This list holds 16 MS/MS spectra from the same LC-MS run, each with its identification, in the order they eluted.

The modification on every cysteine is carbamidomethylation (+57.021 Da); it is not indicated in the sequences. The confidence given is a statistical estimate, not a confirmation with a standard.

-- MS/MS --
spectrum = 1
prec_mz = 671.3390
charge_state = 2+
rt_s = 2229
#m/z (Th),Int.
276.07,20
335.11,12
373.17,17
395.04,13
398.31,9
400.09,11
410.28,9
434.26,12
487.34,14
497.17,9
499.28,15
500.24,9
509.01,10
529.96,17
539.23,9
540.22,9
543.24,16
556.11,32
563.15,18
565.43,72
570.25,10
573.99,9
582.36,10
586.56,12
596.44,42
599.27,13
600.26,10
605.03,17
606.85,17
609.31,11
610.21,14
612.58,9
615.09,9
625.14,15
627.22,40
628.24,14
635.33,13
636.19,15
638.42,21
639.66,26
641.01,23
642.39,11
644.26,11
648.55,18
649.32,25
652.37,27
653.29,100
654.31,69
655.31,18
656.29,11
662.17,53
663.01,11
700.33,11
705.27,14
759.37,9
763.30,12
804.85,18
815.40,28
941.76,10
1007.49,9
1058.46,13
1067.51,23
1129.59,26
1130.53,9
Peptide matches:
1. SGHVVVAEEGTTR - highly likely
Ions assigned: 276.07 is y2, 434.26 is y4, 563.15 is y5, 763.30 is y7, 599.27 is y11^2, 662.17 is precursor-H2O^2

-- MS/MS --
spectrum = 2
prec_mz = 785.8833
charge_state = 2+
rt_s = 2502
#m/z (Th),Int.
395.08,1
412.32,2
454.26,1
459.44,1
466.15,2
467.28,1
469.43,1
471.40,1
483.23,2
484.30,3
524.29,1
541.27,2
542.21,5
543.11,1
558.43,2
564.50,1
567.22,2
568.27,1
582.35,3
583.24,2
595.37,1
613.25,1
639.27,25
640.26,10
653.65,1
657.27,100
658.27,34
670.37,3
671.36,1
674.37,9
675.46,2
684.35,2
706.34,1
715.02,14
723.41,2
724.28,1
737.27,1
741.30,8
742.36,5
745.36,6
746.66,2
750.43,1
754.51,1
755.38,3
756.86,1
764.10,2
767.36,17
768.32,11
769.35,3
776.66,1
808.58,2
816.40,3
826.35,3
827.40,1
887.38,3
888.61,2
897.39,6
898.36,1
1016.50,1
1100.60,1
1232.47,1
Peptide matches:
1. AAPVDTEAAAPAEETK - almost certain
Ions assigned: 674.37 is y6, 745.36 is y7, 816.40 is y8, 887.38 is y9, 715.02 is y14^2, 755.38 is b8, 826.35 is b9, 897.39 is b10, 741.30 is y15-H2O^2, 657.27 is y6-NH3 or y13-H2O^2, 675.46 is y6 iso1, 827.40 is b9 iso1, 898.36 is b10 iso1

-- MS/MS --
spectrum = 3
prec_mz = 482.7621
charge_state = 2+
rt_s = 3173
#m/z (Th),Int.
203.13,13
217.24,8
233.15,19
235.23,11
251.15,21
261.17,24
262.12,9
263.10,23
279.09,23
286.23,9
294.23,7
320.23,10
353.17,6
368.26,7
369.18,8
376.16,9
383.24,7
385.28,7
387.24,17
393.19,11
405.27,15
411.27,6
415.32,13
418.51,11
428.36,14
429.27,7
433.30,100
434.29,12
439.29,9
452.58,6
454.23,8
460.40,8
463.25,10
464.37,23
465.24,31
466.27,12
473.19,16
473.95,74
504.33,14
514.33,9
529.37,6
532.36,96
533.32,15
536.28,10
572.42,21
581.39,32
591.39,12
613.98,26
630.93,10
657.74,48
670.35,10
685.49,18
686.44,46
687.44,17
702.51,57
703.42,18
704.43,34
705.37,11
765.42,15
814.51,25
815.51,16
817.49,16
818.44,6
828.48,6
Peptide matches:
1. FDGLVGTAGK - almost certain
Ions assigned: 376.16 is y4, 217.24 is y5^2, 532.36 is y6, 702.51 is y8, 817.49 is y9, 263.10 is b2, 320.23 is b3, 818.44 is b9, 235.23 is a2, 405.27 is a4, 415.32 is b4-H2O or y5-H2O, 433.30 is y5 or b4, 514.33 is b5-H2O or y6-H2O, 473.95 is precursor-H2O^2, 533.32 is y6 iso1, 703.42 is y8 iso1

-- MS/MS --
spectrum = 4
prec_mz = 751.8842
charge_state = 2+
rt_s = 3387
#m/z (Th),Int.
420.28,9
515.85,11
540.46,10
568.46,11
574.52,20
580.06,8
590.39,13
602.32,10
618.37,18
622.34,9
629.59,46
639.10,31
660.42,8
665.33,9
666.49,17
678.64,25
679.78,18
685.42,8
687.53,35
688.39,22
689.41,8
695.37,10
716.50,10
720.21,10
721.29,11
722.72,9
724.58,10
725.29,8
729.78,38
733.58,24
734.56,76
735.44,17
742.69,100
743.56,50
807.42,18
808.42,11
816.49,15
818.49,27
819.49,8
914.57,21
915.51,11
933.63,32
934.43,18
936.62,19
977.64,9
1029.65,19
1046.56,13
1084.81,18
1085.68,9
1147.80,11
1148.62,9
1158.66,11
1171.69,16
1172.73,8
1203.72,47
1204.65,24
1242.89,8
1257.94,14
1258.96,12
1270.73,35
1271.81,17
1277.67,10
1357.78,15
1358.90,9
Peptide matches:
1. LLETLDAEAEKDR - almost certain
Ions assigned: 618.37 is y5, 818.49 is y7, 933.63 is y8, 1046.56 is y9, 1147.80 is y10, 574.52 is y10^2, 639.10 is y11^2, 695.37 is y12^2, 685.42 is b6, 742.69 is precursor-H2O^2, 819.49 is y7 iso1, 934.43 is y8 iso1, 1148.62 is y10 iso1

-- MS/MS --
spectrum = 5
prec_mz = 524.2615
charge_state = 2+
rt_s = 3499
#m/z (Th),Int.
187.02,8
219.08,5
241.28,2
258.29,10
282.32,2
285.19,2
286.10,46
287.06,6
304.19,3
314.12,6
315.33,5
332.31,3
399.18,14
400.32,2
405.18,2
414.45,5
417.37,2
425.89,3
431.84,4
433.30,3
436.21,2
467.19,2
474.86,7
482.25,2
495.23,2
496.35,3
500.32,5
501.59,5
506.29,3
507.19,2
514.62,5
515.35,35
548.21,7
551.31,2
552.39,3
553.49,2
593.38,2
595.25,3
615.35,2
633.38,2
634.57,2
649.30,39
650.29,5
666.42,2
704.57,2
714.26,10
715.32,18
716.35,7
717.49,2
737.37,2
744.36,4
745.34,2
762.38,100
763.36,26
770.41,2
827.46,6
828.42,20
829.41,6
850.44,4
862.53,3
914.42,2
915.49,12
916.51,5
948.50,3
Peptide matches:
1. VWLTDEER - almost certain
Ions assigned: 304.19 is y2, 433.30 is y3, 548.21 is y4, 649.30 is y5, 762.38 is y6, 948.50 is y7, 286.10 is b2, 399.18 is b3, 500.32 is b4, 615.35 is b5, 482.25 is b4-H2O, 258.29 is a2, 515.35 is precursor-H2O^2, 400.32 is b3 iso1, 650.29 is y5 iso1, 763.36 is y6 iso1

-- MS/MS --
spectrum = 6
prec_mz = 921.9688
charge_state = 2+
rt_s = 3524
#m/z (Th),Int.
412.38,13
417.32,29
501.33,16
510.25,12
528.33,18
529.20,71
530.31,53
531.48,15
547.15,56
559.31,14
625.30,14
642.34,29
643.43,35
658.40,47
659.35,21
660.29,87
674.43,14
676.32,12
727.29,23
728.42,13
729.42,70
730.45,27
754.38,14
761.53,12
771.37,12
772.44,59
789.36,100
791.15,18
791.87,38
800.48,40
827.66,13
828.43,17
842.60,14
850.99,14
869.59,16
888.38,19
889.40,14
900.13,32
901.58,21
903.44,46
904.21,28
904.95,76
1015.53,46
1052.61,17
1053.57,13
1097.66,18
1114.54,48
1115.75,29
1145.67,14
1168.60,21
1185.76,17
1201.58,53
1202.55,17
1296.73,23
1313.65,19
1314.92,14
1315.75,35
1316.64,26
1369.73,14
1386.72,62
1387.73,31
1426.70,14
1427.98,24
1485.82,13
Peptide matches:
1. AASQVANGENTAAQLEIR - almost certain
Ions assigned: 417.32 is y3, 658.40 is y5, 729.42 is y6, 800.48 is y7, 901.58 is y8, 1015.53 is y9, 1201.58 is y11, 1315.75 is y12, 1386.72 is y13, 1485.82 is y14, 850.99 is y16^2, 528.33 is b6, 642.34 is b7, 828.43 is b9, 1114.54 is b12, 1313.65 is b14, 1426.70 is b15, 510.25 is b6-H2O, 625.30 is b7-NH3, 1168.60 is b13-NH3, 659.35 is y5 iso1, 730.45 is y6 iso1, 1202.55 is y11 iso1, 1316.64 is y12 iso1, 1387.73 is y13 iso1

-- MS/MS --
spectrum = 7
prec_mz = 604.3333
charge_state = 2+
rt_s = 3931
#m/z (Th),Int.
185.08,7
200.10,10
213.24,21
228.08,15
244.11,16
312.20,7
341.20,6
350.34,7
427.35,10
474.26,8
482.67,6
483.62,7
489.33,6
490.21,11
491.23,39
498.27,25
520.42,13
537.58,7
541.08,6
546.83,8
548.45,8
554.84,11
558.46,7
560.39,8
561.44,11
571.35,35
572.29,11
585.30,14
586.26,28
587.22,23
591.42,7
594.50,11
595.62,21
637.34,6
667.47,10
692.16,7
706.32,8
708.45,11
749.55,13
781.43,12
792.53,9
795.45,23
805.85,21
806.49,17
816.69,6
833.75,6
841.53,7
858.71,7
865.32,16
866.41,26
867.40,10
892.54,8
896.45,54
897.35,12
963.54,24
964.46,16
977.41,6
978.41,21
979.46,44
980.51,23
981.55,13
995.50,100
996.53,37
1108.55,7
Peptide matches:
1. LLWSHPLGER - highly likely
Ions assigned: 474.26 is y4, 571.35 is y5, 708.45 is y6, 795.45 is y7, 491.23 is y8^2, 637.34 is b5, 963.54 is y8-H2O, 595.62 is precursor-H2O^2, 572.29 is y5 iso1, 964.46 is y8-H2O iso1

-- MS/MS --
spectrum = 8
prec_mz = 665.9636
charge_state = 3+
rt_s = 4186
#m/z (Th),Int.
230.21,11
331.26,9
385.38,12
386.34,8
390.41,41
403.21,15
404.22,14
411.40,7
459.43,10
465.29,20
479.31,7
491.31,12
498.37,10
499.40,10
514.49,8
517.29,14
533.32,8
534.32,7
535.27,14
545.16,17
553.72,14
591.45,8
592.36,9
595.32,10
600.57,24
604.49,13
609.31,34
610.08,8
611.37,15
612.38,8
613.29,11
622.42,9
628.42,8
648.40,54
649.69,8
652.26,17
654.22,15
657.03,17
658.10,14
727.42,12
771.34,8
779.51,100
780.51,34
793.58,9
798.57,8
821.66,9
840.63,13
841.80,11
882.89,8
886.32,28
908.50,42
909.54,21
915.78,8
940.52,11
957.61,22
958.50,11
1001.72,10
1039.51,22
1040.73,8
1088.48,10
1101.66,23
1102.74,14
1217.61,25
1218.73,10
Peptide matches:
1. TDAGPTNNWMEPEAAYTK - highly likely
Ions assigned: 411.40 is y3, 779.51 is y7, 390.41 is y7^2, 908.50 is y8, 1039.51 is y9, 613.29 is y10^2, 727.42 is y12^2, 771.34 is b8, 957.61 is b9, 479.31 is b9^2, 1088.48 is b10, 545.16 is b10^2, 1217.61 is b11, 609.31 is b11^2, 793.58 is b15^2, 230.21 is y2-H2O, 465.29 is y4-NH3, 600.57 is b11-H2O^2, 780.51 is y7 iso1, 909.54 is y8 iso1, 958.50 is b9 iso1, 1218.73 is b11 iso1

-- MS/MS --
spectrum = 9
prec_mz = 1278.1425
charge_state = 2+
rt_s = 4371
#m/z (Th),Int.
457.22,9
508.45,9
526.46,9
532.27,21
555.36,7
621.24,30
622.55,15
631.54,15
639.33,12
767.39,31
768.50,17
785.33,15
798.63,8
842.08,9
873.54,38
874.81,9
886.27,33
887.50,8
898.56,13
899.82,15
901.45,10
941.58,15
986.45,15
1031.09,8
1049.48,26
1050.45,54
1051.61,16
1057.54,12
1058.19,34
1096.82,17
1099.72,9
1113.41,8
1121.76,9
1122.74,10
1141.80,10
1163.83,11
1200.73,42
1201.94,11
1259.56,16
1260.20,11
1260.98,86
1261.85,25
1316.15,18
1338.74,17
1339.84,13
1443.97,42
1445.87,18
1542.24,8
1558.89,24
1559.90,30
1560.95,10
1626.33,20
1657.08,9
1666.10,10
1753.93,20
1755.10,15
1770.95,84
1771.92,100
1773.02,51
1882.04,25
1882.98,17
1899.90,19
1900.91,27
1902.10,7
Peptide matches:
1. QAIETLEPDDKDTLLNQVNAAEK - almost certain
Ions assigned: 532.27 is y5, 631.54 is y6, 873.54 is y8, 986.45 is y9, 1099.72 is y10, 1200.73 is y11, 1443.97 is y13, 1558.89 is y14, 1770.95 is y16, 886.27 is y16^2, 1899.90 is y17, 1057.54 is y19^2, 785.33 is b7, 842.08 is b15^2, 1753.93 is y16-NH3, 1882.04 is y17-H2O, 941.58 is y17-H2O^2, 526.46 is b5-NH3, 639.33 is b6-NH3, 767.39 is b7-H2O, 1338.74 is b12-NH3, 1339.84 is b12-NH3 iso1, 1755.10 is y16-NH3 iso1, 1771.92 is y16 iso1, 1900.91 is y17 iso1

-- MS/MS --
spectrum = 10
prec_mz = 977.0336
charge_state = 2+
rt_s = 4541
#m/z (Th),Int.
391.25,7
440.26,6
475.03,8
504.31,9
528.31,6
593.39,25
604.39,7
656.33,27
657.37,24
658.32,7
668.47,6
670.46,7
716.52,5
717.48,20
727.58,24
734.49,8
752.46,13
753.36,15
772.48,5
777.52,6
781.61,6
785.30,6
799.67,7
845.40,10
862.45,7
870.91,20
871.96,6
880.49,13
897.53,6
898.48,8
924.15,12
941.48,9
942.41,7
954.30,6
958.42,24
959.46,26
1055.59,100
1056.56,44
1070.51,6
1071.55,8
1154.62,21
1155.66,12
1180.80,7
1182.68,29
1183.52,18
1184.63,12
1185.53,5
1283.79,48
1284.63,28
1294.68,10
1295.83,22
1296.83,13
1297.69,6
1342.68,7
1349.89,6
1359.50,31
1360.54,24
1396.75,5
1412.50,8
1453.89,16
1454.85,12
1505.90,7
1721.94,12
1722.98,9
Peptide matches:
1. LVTADGIEVPLKLEQDGR - almost certain
Ions assigned: 475.03 is y4, 604.39 is y5, 717.48 is y6, 845.40 is y7, 958.42 is y8, 1055.59 is y9, 528.31 is y9^2, 1154.62 is y10, 1283.79 is y11, 1396.75 is y12, 1453.89 is y13, 727.58 is y13^2, 870.91 is y16^2, 670.46 is b7, 898.48 is b9, 1349.89 is b13, 1721.94 is b16, 941.48 is y8-NH3, 781.61 is b8-H2O, 880.49 is b9-H2O, 942.41 is y8-NH3 iso1, 1056.56 is y9 iso1, 1155.66 is y10 iso1, 1284.63 is y11 iso1, 1454.85 is y13 iso1, 1722.98 is b16 iso1

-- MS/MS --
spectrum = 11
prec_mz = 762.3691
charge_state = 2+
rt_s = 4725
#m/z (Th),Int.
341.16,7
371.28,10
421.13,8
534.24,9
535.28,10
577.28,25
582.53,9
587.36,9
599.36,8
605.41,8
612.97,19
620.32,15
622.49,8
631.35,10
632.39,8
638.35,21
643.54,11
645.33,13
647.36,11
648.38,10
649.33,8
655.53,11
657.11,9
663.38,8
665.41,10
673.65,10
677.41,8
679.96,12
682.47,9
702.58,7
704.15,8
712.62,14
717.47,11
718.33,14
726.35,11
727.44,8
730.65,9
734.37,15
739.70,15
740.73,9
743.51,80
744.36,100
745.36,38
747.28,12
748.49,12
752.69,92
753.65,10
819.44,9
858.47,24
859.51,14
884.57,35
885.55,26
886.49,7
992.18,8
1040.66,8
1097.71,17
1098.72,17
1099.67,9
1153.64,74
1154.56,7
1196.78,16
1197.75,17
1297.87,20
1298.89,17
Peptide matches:
1. VAEAPMENFGGFVR - highly likely
Ions assigned: 421.13 is y3, 535.28 is y5, 682.47 is y6, 1153.64 is y10, 577.28 is y10^2, 612.97 is y11^2, 677.41 is y12^2, 371.28 is b4, 599.36 is b6, 665.41 is y6-NH3, 1154.56 is y10 iso1

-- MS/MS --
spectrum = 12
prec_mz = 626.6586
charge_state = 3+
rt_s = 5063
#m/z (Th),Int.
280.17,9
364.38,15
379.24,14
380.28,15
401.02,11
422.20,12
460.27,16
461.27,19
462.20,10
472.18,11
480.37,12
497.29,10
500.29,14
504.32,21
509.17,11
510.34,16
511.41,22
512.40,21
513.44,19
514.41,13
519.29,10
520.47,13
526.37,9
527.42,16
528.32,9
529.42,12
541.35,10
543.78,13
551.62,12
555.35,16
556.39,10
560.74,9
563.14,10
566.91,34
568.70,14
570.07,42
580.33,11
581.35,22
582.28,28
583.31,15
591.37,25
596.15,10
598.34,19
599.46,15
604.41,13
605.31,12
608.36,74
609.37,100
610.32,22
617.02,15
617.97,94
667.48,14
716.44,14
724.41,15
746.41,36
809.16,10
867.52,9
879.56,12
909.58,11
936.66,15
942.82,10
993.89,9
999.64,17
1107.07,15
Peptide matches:
1. SPAQYAGAPVGYVLEIDK - highly likely
Ions assigned: 504.32 is y4, 716.44 is y6, 879.56 is y7, 936.66 is y8, 566.91 is y10^2, 746.41 is b8, 422.20 is b9^2, 999.64 is b11, 500.29 is b11^2, 809.16 is b16^2

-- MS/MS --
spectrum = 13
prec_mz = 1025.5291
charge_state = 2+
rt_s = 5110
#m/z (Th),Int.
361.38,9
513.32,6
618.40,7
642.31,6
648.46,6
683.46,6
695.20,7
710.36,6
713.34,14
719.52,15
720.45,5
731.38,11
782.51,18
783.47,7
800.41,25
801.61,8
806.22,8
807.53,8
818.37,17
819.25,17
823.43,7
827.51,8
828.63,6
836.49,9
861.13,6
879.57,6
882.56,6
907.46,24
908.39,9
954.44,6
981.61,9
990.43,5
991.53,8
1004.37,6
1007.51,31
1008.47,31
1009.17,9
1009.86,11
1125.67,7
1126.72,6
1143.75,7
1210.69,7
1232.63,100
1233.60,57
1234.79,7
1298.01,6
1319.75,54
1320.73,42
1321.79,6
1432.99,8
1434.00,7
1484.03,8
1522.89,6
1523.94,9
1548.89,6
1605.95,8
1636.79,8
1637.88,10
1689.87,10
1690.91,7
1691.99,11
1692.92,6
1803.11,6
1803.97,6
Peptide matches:
1. SATVSGDLSPDIANDFVITK - highly likely
Ions assigned: 361.38 is y3, 836.49 is y7, 907.46 is y8, 1232.63 is y11, 1319.75 is y12, 1432.99 is y13, 1691.99 is y16, 618.40 is b7, 731.38 is b8, 818.37 is b9, 1143.75 is b12, 1689.87 is b17, 1803.11 is b18, 713.34 is b8-H2O, 800.41 is b9-H2O, 1125.67 is b12-H2O, 908.39 is y8 iso1, 1126.72 is b12-H2O iso1, 1233.60 is y11 iso1, 1320.73 is y12 iso1, 1434.00 is y13 iso1, 1690.91 is b17 iso1, 1692.92 is y16 iso1, 1803.97 is b18 iso1

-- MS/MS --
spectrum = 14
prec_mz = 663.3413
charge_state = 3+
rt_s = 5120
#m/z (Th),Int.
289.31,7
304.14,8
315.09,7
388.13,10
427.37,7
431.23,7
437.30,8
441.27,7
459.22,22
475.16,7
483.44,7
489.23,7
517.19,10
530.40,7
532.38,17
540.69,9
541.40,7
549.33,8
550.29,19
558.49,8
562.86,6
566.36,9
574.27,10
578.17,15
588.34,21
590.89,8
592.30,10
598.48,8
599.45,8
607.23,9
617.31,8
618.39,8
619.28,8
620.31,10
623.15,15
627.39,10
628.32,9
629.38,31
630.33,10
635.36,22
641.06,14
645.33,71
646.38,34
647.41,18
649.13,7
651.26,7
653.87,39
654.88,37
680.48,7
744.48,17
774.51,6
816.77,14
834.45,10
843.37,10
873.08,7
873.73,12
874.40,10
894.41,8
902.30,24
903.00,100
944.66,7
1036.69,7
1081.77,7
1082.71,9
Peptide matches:
1. ALGDGGLHLPLAEDPLDER - almost certain
Ions assigned: 304.14 is y2, 532.38 is y4, 629.38 is y5, 744.48 is y6, 437.30 is y7^2, 944.66 is y8, 578.17 is y10^2, 816.77 is y15^2, 874.40 is y16^2, 834.45 is b9, 558.49 is b12^2, 623.15 is b13^2, 680.48 is b14^2, 843.37 is b17^2, 566.36 is b7-H2O, 630.33 is y5 iso1

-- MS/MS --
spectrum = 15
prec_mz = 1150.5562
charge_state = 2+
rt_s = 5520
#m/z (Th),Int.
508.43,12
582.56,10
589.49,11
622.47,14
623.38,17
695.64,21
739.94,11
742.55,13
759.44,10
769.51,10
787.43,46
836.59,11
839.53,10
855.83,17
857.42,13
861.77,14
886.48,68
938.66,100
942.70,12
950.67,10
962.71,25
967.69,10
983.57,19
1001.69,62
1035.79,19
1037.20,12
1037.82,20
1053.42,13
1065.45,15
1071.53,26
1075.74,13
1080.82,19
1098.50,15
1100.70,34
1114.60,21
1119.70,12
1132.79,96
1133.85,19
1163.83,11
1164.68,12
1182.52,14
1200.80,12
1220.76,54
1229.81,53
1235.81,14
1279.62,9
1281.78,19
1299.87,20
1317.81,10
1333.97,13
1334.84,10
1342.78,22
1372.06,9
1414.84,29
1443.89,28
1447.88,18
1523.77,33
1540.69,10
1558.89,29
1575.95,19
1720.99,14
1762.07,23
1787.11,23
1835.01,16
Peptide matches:
1. EGDVLDLDTLEVDPEATEALR - almost certain
Ions assigned: 589.49 is y5, 886.48 is y8, 1001.69 is y9, 1100.70 is y10, 1229.81 is y11, 1342.78 is y12, 1443.89 is y13, 1558.89 is y14, 836.59 is y15^2, 1787.11 is y16, 950.67 is y17^2, 742.55 is b7, 857.42 is b8, 1071.53 is b10, 1200.80 is b11, 1299.87 is b12, 1414.84 is b13, 983.57 is y9-H2O, 839.53 is b8-H2O, 1281.78 is b12-H2O

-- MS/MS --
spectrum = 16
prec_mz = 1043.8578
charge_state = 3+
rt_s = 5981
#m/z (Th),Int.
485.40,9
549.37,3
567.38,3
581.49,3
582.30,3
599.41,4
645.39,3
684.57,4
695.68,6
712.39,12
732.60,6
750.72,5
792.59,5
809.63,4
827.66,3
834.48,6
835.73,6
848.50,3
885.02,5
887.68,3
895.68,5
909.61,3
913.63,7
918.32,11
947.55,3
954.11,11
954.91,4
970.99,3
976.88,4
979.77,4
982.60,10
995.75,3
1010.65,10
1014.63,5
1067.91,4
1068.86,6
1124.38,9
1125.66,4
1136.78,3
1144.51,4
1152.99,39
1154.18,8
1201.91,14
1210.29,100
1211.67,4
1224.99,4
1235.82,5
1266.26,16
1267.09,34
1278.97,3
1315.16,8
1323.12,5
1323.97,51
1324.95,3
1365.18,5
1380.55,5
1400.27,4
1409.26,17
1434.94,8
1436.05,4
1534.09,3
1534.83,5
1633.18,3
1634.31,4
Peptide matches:
1. ADQGLNLNGLDLASDVVAEVTSIKEDEWK - highly likely
Ions assigned: 834.48 is y6, 947.55 is y7, 1434.94 is y12, 918.32 is y16^2, 1067.91 is y19^2, 1124.38 is y20^2, 1152.99 is y21^2, 1266.26 is y23^2, 485.40 is b5, 599.41 is b6, 712.39 is b7, 848.50 is b17^2, 1436.05 is y12 iso1

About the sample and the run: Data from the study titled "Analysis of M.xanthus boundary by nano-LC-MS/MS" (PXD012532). Organism(s): Myxococcus xanthus DK 1622. Cleaved with trypsin. These are CID spectra acquired on LTQ Orbitrap Velos. Fragments were measured at unit resolution, so match them within 0.5 m/z.